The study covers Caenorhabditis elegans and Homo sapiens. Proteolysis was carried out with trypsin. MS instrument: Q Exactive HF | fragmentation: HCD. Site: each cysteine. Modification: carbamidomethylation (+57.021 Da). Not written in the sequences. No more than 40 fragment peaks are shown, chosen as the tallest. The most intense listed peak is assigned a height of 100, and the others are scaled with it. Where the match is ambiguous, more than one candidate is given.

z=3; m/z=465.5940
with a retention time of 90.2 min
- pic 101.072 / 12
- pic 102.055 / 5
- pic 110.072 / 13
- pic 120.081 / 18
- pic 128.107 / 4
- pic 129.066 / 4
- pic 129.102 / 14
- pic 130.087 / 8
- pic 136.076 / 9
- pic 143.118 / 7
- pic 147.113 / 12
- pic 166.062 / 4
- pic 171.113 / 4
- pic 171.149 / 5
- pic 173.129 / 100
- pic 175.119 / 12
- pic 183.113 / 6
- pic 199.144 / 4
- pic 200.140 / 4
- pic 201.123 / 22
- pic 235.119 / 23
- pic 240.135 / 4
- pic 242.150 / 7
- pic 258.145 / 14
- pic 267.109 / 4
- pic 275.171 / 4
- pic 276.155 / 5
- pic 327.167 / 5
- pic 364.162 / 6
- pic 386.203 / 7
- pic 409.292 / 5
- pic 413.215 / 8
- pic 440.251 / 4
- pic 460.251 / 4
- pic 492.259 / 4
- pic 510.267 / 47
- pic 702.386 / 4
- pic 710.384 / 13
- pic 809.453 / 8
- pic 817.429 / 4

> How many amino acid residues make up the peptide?
Number of residues: 13.

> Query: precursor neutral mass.
From (m/z − 1.00728) × 3 we get 1393.760 Da.

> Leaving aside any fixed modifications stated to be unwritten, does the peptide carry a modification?
No modifications to list.

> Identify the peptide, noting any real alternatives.
SLSGLQVSIPHEK
Conf.: 0.99

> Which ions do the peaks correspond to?
101.072 imm. Q | 102.055 imm. E | 110.072 imm. H | 129.102 y1-H2O | 130.087 y1-NH3 | 143.118 int GL-CO | 147.113 y1 | 171.113 int GL | 173.129 a2 | 183.113 b2-H2O | 201.123 b2 | 235.119 int PH | 242.150 int LQ | 258.145 y2-H2O | 267.109 int HE | 276.155 y2 | 327.167 b4-H2O | 364.162 int PHE | 386.203 int SGLQ | 413.215 y3 | 440.251 b5-H2O | 460.251 y8-H2O^2+ | 492.259 y4-H2O | 510.267 y4 | 710.384 y6 | 809.453 y7

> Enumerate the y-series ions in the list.
y1, y2, y3, y4, y6 and y7.

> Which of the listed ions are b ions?
b2.

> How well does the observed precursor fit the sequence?
Referenced to the computed m/z of 465.5928, the error is +2.6 ppm.